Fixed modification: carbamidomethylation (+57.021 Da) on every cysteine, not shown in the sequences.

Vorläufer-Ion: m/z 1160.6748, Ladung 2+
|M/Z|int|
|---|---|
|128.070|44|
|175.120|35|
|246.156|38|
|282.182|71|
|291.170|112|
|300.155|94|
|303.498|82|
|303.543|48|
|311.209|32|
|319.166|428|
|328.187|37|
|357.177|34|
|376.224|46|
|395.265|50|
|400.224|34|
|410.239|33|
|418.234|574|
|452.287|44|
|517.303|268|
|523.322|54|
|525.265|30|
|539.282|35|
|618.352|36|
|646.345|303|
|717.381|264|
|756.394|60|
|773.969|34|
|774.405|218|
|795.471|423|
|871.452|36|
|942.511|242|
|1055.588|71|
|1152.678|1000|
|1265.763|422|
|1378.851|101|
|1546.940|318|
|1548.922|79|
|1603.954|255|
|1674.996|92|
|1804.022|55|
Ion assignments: 175.12 is y1, 246.16 is y2, 282.18 is int PAI, 291.17 is a2, 300.16 is int VEA, 319.17 is b2, 328.19 is int VVE, 357.18 is int VEAG, 395.27 is int PAIL, 400.22 is b3-H2O, 418.23 is b3, 517.30 is b4, 618.35 is a5, 646.35 is b5, 717.38 is b6, 756.39 is b7-H2O, 773.97 is y14(2+), 774.41 is b7, 795.47 is y7, 871.45 is b8, 1055.59 is b10, 1152.68 is y10, 1265.76 is y11, 1378.85 is y12, 1546.94 is y14, 1603.95 is y15, 1675.00 is y16, 1804.02 is y17
Ranking:
#1 [+42.0106]-LYVVEAGPAILPIFPPELIAR | 90%
Precursor error: +4.7 ppm | Bonds covered: 13 of 20 | Protein match: NAD(P)/FAD-dependent oxidoreductase (KB449_34315, A0ABT6TT95) | Location: 193-213 | Precursor neutral mass: 2319.335 Da | Order taken from the database: L1-Y2, P12-F14, P15-I19

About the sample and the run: The sample was prepared from Cohnella sp. Proteins were cut into peptides with trypsin. Mass spectrometer Q Exactive HF, fragmentation HCD.